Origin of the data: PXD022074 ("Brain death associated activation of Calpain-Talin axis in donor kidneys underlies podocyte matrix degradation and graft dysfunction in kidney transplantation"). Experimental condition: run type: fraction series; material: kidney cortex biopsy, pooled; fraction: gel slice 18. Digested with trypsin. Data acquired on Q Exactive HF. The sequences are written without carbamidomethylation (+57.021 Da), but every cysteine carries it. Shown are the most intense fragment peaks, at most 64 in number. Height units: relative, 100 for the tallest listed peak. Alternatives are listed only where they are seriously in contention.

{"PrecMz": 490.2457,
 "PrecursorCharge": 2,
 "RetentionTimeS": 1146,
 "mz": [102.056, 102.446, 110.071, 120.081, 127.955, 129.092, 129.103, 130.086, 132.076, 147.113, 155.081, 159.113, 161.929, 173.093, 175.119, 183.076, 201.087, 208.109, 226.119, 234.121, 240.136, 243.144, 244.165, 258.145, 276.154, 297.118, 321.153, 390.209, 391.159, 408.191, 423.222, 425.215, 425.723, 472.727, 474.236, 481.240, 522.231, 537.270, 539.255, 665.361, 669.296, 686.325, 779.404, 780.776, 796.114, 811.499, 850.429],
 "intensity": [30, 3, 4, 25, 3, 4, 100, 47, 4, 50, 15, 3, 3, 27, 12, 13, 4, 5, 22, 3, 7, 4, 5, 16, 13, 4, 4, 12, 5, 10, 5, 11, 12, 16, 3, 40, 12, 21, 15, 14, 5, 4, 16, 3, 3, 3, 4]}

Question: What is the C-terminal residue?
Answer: The residue is lysine (K).

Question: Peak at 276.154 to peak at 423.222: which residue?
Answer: Gap of 147.068 observed, consistent with residue mass 147.068 for phenylalanine (F).

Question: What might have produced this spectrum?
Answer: EANKNFEK (prob. 99%)

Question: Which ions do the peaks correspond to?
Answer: 102.056: a1, 120.081: Imm-F, 129.103: y1-18, 130.086: y1-17, 147.113: y1, 173.093: a2, 183.076: b2-18, 201.087: b2, 243.144: int NK, 258.145: y2-18, 276.154: y2, 297.118: b3-18, 390.209: y6^2, 391.159: int NFE, 408.191: b7-18^2, 423.222: y3, 425.215: b4-18, 425.723: y7^2, 481.240: precursor-18^2, 537.270: y4, 539.255: b5-18, 665.361: y5, 686.325: b6-18, 779.404: y6, 850.429: y7

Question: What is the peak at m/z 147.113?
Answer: m/z 147.113 = y1; the last residue (K), charge 1+.

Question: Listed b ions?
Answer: b2.